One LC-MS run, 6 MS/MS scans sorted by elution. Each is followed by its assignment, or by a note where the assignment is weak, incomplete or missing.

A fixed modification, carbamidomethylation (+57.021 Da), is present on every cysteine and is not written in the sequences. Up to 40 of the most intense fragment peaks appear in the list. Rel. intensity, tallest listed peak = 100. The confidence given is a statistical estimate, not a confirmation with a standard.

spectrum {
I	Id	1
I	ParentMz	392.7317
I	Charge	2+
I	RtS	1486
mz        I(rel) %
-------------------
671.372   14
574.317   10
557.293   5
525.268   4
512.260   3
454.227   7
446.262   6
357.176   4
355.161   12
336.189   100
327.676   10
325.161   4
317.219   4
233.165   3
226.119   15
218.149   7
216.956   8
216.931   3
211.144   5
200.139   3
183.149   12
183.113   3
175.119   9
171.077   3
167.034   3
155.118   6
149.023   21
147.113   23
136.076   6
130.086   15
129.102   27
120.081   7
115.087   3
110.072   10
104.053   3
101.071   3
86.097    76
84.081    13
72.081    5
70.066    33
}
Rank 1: LPQEVAK (0.99)
Chemical formula: C35H61N9O11; Error: -0.3 ppm; Backbone bonds with an ion: 6 of 6; Stretches of unproven order: none
Peak labels: imm. P (70.066); imm. V (72.081); imm. K-NH3 (84.081); imm. L/I (86.097); imm. Q (101.071); y1-H2O (129.102); y1-NH3 (130.086); y1 (147.113); a2 (183.149); y2-H2O (200.139); b2 (211.144); y2 (218.149); int(PQ) (226.119); y3 (317.219); y6-NH3 2+ (327.676); y6 2+ (336.189); int(PQE) (355.161); int(QEV) (357.176); y4 (446.262); int(PQEV) (454.227); int(PQEVA) (525.268); y5-NH3 (557.293); y5 (574.317); y6 (671.372)

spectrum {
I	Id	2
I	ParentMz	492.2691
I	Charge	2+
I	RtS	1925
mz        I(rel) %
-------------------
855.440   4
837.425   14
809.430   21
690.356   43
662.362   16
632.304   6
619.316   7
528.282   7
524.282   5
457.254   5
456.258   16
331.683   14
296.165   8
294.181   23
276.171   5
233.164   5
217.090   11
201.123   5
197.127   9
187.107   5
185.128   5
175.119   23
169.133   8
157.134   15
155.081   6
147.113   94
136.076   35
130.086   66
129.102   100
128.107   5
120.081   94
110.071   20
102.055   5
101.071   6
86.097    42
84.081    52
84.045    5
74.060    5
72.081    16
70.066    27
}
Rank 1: AIRDYAFK (0.99)
Chemical formula: C46H70N12O12; Error: +0.0 ppm; Backbone bonds with an ion: 5 of 7; Stretches of unproven order: A1-I2, R3-D4
Peak labels: imm. K-NH3 (84.081); imm. L/I (86.097); imm. F (120.081); y1-H2O (129.102); y1-NH3 (130.086); imm. Y (136.076); y1 (147.113); a2 (157.134); b2 (185.128); y2-H2O (276.171); y2 (294.181); b4 (456.258); y4 (528.282); b5 (619.316); a6 (662.362); b6 (690.356); a7 (809.430); b7 (837.425)

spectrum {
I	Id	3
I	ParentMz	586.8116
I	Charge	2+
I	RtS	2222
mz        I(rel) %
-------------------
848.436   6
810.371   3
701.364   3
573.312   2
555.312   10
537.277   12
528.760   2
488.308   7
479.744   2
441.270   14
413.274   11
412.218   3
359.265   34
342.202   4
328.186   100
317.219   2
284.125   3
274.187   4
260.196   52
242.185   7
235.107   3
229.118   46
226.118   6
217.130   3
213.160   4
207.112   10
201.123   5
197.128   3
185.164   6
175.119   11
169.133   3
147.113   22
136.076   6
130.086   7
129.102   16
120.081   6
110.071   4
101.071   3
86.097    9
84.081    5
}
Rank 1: VPQFQNVQGR (0.90)
Chemical formula: C51H81N17O15; Error: -1.0 ppm; Backbone bonds with an ion: 6 of 9; Stretches of unproven order: N6-G9
Peak labels: imm. Q (101.071); imm. F (120.081); a2 (169.133); y1 (175.119); b2 (197.128); y9-NH3 2+ (528.760); y9 2+ (537.277); y5 (573.312); y6 (701.364); y7 (848.436)

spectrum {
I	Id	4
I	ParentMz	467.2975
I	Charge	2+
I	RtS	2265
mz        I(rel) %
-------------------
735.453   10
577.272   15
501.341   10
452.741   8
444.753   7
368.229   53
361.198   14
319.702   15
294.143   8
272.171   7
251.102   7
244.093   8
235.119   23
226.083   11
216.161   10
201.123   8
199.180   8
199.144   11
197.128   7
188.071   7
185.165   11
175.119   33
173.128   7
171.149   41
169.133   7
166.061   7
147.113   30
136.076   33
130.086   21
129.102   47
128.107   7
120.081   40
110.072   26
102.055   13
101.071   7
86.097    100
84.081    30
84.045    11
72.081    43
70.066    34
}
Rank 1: VVPHLALGK (0.98)
Chemical formula: C44H76N12O10; Error: -0.3 ppm; Backbone bonds with an ion: 4 of 8; Stretches of unproven order: L5-G8
Peak labels: imm. P (70.066); imm. V (72.081); imm. K-NH3 (84.081); imm. L/I (86.097); imm. H (110.072); y1-H2O (129.102); y1-NH3 (130.086); y1 (147.113); int(VP-CO) (169.133); a2 (171.149); int(VP) (197.128); b2 (199.144); int(PH) (235.119); y6 2+ (319.702); y7 2+ (368.229); y5 (501.341); y7 (735.453)

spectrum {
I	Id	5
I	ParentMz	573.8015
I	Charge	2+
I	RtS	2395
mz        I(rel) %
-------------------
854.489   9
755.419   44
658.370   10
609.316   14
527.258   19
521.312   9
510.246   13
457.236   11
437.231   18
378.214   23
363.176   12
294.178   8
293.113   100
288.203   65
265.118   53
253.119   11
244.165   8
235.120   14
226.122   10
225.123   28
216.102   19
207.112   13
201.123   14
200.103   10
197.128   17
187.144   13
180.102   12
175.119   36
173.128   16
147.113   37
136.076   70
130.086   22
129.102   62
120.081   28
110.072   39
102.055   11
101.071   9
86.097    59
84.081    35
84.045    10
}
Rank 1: YEVPHQFVK (0.99)
Chemical formula: C55H79N13O14; Error: +1.3 ppm; Backbone bonds with an ion: 5 of 8; Stretches of unproven order: Y1-E2, Q6-V8
Peak labels: imm. E-H2O (84.045); imm. K-NH3 (84.081); imm. Q (101.071); imm. E (102.055); imm. H (110.072); imm. F (120.081); y1-H2O (129.102); y1-NH3 (130.086); imm. Y (136.076); y1 (147.113); int(VP) (197.128); int(PH) (235.120); a2 (265.118); b2 (293.113); int(PHQ) (363.176); y6 2+ (378.214); int(PHQF) (510.246); y4 (521.312); int(PHQFV) (609.316); y5 (658.370); y6 (755.419); y7 (854.489)

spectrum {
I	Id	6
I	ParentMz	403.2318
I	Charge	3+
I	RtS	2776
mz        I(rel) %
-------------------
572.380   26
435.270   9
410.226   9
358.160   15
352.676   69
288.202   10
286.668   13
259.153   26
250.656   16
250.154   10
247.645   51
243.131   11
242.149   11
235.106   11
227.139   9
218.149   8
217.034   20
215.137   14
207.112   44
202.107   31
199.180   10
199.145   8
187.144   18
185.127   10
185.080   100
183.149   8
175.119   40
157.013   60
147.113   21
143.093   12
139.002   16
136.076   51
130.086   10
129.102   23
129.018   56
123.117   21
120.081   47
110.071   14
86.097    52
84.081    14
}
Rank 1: GSPLVTHDLLR (0.55) or KKADAATSFLR (0.05)
Peak labels (top candidate): imm. L/I (86.097); imm. H (110.071); y1 (175.119); y2 (288.202)

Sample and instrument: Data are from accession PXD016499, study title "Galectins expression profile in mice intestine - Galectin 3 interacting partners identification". Species: Mus musculus. Proteolysis: trypsin. Fragmentation mode: HCD.